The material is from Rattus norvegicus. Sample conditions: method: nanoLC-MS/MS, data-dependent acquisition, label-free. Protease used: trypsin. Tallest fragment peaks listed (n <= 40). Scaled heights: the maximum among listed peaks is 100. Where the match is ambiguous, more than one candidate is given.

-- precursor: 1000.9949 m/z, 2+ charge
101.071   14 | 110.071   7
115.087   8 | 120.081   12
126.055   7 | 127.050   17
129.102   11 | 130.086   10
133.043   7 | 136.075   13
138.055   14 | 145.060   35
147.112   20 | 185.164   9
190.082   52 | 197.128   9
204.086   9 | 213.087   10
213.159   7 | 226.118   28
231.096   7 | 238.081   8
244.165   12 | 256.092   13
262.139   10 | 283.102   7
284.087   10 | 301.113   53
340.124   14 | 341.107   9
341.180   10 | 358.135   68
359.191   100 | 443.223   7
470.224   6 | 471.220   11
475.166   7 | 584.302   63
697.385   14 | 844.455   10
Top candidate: [Carbamidomethyl]-DQGLTEEDIVFLPQPDK (60%); else D[Carbamidomethyl]QGLTEEDIVFLPQPDK (10%); else something unlisted (30%)
The peaks do not settle the modification site.
Measured neutral mass: 1999.975 Da
Peaks accounted for (first sequence):
Imm-Q	101.07
Imm-F	120.08
y1-H2O	129.10
y1-NH3	130.09
a1	145.06
y1	147.11
internal IV-CO	185.16
internal PD	213.09
internal IV	213.16
internal PQ	226.12
internal TE	231.10
y2	262.14
b2-H2O	283.10
b2-NH3	284.09
b2	301.11
b3-H2O	340.12
b3-NH3	341.11
y3-H2O	341.18
b3	358.14
y3	359.19
a4	443.22
y4-NH3	470.22
b4	471.22
internal TEED	475.17
y5	584.30
y6	697.39
y7	844.46